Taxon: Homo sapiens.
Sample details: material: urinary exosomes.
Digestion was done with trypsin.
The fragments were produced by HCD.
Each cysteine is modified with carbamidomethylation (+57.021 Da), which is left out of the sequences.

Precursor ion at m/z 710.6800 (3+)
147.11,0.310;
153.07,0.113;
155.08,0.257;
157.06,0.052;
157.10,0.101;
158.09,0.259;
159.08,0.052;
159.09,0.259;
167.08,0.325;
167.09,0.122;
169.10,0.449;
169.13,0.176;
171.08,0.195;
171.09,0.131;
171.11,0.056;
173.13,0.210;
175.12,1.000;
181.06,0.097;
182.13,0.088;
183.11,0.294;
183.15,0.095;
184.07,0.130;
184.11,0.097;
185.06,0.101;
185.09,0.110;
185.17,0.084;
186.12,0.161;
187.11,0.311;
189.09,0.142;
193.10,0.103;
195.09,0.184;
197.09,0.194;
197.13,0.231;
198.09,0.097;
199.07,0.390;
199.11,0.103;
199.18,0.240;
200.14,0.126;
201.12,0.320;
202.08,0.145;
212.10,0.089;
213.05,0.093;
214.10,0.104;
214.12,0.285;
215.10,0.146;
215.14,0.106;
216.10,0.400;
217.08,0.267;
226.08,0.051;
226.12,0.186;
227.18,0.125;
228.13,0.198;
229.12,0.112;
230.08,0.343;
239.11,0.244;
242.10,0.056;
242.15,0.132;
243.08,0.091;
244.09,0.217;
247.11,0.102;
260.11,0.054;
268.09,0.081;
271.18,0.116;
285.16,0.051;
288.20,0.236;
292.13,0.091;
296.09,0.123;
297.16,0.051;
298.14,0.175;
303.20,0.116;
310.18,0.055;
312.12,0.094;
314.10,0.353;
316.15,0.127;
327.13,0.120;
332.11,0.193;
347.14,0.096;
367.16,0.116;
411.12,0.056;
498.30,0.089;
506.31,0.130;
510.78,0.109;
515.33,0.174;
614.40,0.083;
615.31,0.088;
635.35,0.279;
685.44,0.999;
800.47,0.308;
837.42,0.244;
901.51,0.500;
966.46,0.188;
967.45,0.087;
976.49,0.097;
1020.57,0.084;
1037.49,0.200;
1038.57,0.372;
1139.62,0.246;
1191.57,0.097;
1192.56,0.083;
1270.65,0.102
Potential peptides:
1. VNDTDVTNMTHTDAVNLLR as its M+1 isotope (uncertain)
2. VNDTDVTN(deam)MTHTDAVNLLR (outside chance)
3. VN(deam)DTDVTNMTHTDAVNLLR (outside chance)
Organism: Homo sapiens
Explained peaks (best match):
158.09: y_1-NH3
175.12: y_1
186.12: a_2
197.09: b_2-NH3
214.12: b_2
271.18: y_2-NH3
285.16: int. AVN
288.20: y_2
298.14: int. TDV-H2O
312.12: b_3-NH3
314.10: int. DTD-H2O
316.15: int. TDV
332.11: int. DTD
347.14: int. TNM
498.30: y_4-NH3
510.78: y_9-H2O++
515.33: y_4
614.40: y_5
685.44: y_6
800.47: y_7
901.51: y_8
1020.57: y_9-H2O
1038.57: y_9
1139.62: y_10
1270.65: y_11